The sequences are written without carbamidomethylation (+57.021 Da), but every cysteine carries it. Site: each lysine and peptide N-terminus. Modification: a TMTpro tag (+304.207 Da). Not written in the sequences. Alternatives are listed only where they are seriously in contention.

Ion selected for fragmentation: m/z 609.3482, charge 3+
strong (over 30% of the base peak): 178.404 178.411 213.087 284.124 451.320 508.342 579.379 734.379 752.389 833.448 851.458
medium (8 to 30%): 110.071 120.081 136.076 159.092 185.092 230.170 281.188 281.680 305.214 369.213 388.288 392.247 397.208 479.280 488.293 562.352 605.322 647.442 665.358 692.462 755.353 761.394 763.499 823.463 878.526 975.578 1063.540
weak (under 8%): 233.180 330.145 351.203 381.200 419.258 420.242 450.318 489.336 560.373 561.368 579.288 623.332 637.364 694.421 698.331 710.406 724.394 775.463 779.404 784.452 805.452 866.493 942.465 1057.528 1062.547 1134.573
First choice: SSWSVPDALQK
Estimated probability: 99%
Also possible: none
Precursor error: -0.2 ppm
Matched intensity: 67%
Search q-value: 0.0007
Protein match: Stromal interaction molecule 2 (STIM2, Q9P246)
Protein positions: 343-353
Measured neutral mass: 1825.023 Da
Residues the ladder does not order: none
Fragment ions: 159.092 imm W, 185.092 int PD-CO, 213.087 int PD, 281.680 y2-NH3^2, 284.124 int PDA, 305.214 cleaved tag, 392.247 b1, 397.208 int PDAL, 451.320 y1, 479.280 b2, 488.293 y6^2, 561.368 y2-H2O, 562.352 y2-NH3, 579.379 y2, 637.364 a3, 665.358 b3, 692.462 y3, 724.394 a4, 734.379 b4-H2O, 752.389 b4, 763.499 y4, 823.463 a5, 833.448 b5-H2O, 851.458 b5, 878.526 y5, 975.578 y6, 1063.540 b7, 1134.573 b8

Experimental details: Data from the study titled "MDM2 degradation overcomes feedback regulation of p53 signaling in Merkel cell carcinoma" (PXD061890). Source organism: Homo sapiens. For digestion, trypsin was used. Measured on Orbitrap Fusion Lumos (HCD).